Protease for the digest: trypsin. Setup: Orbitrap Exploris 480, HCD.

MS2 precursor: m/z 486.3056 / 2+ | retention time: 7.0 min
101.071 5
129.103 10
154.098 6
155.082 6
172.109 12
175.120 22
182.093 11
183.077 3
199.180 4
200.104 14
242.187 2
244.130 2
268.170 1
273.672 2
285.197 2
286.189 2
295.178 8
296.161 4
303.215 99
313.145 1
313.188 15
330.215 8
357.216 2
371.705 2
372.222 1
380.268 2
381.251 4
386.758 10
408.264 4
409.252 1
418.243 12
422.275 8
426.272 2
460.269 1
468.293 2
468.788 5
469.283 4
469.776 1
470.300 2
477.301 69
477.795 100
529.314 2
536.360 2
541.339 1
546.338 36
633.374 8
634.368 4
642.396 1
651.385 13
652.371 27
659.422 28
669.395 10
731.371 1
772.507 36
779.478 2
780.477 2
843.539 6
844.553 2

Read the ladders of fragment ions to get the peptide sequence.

The precursor ion (m/z 486.3056, charge 2+) has a neutral mass of 970.597 Da.

y series, C-terminal residue first, counted from water plus a proton (19.018):
y1 175.120: +156.102 = R
y2 303.215: +128.095 = K
y3 418.243: +115.028 = D
y4 546.338: +128.095 = K
y5 659.422: +113.084 = L/I
y6 772.507: +113.085 = L/I
y7 843.539: +71.032 = A
Delta (MH+ - last y): 128.06 = Q

With a proton (1.007) as the starting point, the b ladder from the N-terminus reads:
b2 200.104: +199.097 = perhaps A + Q (order unknown)
b3 313.188: +113.084 = L/I
b4 426.272: +113.084 = L/I
b6 669.395: +243.123 = perhaps D + K, or R + S (order unknown)
Delta mass, final b ion to full peptide (MH+ minus water): 284.20 = perhaps K + R (order unknown)

The spectrum is assigned to QALIKDKR, calculated mass 970.592 Da. The steps do not tell L from I, so the letters chosen there are not shown by the ladders.

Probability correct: 99%
What each peak is:
| m/z | ion |
|---|---|
| 477.795 | precursor-NH3++ |
| 303.215 | y2+ |
| 477.301 | precursor-H2O++ |
| 546.338 | y4+ |
| 772.507 | y6+ |
| 659.422 | y5+ |
| 652.371 | b6-NH3+ |
| 175.120 | y1+ |
| 313.188 | b3+ |
| 200.104 | b2+ |
| 651.385 | b6-H2O+ |
| 172.109 | a2+ |
| 418.243 | y3+ |
| 182.093 | b2-H2O+ |
| 386.758 | y6++ |
| 669.395 | b6+ |
| 330.215 | y5++ |
| 422.275 | y7++ |
| 295.178 | b3-H2O+ |
| 843.539 | y7+ |
| 101.071 | a1+ |
| 408.264 | b4-H2O+ |
| 296.161 | b3-NH3+ |
| 183.077 | b2-NH3+ |
| 244.130 | int(KD) |
| 529.314 | y4-NH3+ |
| 426.272 | b4+ |
| 357.216 | int(IKD) |
| 470.300 | int(LIKD) |
| 286.189 | y2-NH3+ |
| 536.360 | b5-H2O+ |
| 242.187 | int(IK) |
| 779.478 | b7-H2O+ |
| 273.672 | y4++ |
| 285.197 | a3+ |
| 642.396 | y5-NH3+ |